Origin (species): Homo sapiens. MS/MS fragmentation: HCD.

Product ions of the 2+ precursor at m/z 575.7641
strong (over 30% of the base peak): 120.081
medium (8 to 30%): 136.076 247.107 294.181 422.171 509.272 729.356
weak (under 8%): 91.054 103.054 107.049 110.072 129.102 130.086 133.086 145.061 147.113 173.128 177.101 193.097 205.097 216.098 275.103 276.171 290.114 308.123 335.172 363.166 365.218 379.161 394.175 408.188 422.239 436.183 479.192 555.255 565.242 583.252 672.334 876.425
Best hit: (pyro)-QYFGYSGAFK
Estimated probability: 0.99
Lower-ranked matches: none close
PTMs: cyclisation to pyroglutamate on the N-terminus | Species: Homo sapiens | Neutral mass: 1149.514 Da | Order taken from the database: Q1-Y2
Identified fragments: imm(F) 120.081, y1-H2O 129.102, y1-NH3 130.086, imm(Y) 136.076, internal SG 145.061, y1 147.113, internal FG-CO 177.101, internal FG 205.097, internal SGA 216.098, a2 247.107, b2 275.103, y2-H2O 276.171, internal GYS-H2O 290.114, y2 294.181, internal GYS 308.123, internal SGAF 363.166, y3 365.218, internal YSGA 379.161, a3 394.175, b3 422.171, y4 422.239, b4 479.192, y5 509.272, y6 672.334, y7 729.356, y8 876.425